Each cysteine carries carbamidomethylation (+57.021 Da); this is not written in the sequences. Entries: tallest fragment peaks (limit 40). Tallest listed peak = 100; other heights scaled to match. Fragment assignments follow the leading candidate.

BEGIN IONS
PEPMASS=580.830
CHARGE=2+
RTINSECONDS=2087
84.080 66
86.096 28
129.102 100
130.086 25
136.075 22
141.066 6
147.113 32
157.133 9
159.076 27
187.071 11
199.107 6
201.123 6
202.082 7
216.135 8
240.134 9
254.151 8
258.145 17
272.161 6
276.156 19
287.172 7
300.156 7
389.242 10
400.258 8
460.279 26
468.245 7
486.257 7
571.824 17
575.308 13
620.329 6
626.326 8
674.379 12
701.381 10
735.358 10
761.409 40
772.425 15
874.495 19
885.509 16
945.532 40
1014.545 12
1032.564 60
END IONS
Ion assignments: y1+ +K at 147.11, y2+ +E at 276.16, y3+ +L at 389.24, y4+ +A at 460.28, y5+ +D at 575.31, y6+ +V at 674.38, y7+ +S at 761.41, y8+ +L at 874.50, y9+ +A at 945.53, y10+ +S at 1032.56, b2+ +KS at 216.14, b3+ +A at 287.17, b4+ +L at 400.26, b7+ +SVD at 701.38, b8+ +A at 772.43, b9+ +L at 885.51, b10+ +E at 1014.55, y1-H2O+ at 129.10, y1-NH3+ at 130.09, y2-H2O+ at 258.15, b2-NH3+ at 199.11, precursor-H2O++ at 571.82, int. SA-H2O at 141.07, int. SA at 159.08, int. DA at 187.07, int. LS at 201.12, int. SAL-H2O at 254.15, int. SAL at 272.16, int. DAL at 300.16, immonium K-NH3 at 84.08, immonium L/I at 86.10
Top hit: KSALSVDALEK, very strong, 99%
Modified residues: none
Molecular formula: C50H89N13O18
Monoisotopic mass: 1159.6449 Da
Backbone bonds with an ion: 10 of 10
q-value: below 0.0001
Precursor neutral mass: 1159.645 Da
Order not fixed by the main ion series: none

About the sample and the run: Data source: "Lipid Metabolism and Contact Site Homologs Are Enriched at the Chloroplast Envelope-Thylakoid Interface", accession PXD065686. The sample is from Lathyrus oleraceus. Experimental condition: material: chloroplast membrane fraction; extract: sucrose gradient membrane fraction, in-gel tryptic digest. enzyme=trypsin. These spectra were measured on Orbitrap Eclipse.